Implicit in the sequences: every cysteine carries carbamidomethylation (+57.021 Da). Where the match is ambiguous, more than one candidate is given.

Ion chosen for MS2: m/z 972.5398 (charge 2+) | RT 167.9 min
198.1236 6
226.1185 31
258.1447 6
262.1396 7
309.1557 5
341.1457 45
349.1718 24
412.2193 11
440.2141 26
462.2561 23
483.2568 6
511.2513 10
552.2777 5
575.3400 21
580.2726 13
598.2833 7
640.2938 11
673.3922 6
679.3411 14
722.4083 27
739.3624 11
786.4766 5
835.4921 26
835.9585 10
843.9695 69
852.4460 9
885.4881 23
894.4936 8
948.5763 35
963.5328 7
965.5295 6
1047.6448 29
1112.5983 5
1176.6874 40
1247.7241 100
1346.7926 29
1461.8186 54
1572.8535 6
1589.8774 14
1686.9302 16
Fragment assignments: 198.1236 [PQ-CO internal] | 226.1185 [PQ internal] | 258.1447 [b3] | 262.1396 [y2] | 341.1457 [PQD internal] | 349.1718 [y3] | 440.2141 [PQDV internal] | 462.2561 [y4] | 483.2568 [b5] | 511.2513 [PQDVA internal] | 575.3400 [y5] | 580.2726 [b6-H2O] | 598.2833 [b6] | 640.2938 [PQDVAE internal] | 679.3411 [b7-H2O] | 722.4083 [y6] | 835.4921 [y7] | 843.9695 [y15 2+] | 885.4881 [y16-H2O 2+] | 894.4936 [y16 2+] | 948.5763 [y8] | 963.5328 [precursor-H2O 2+] | 1047.6448 [y9] | 1176.6874 [y10] | 1247.7241 [y11] | 1346.7926 [y12] | 1461.8186 [y13] | 1572.8535 [y14-NH3] | 1589.8774 [y14] | 1686.9302 [y15]
Best hit: VGTPQDVAEVILFLLSDK
Confidence in the match: 0.99
Formula: C89H146N20O28
Backbone bonds with an ion: 15 of 17
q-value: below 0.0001

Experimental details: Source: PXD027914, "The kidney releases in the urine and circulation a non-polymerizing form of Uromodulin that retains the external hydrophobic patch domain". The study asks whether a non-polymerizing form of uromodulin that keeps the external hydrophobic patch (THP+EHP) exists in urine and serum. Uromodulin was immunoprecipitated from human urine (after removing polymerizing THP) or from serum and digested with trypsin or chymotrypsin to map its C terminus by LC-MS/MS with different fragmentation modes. Experimental condition: organism: Homo sapiens; method: Orbitrap Fusion Lumos, trypsin digest, EThcD. Proteolysis was carried out with trypsin. Frag. method: HCD.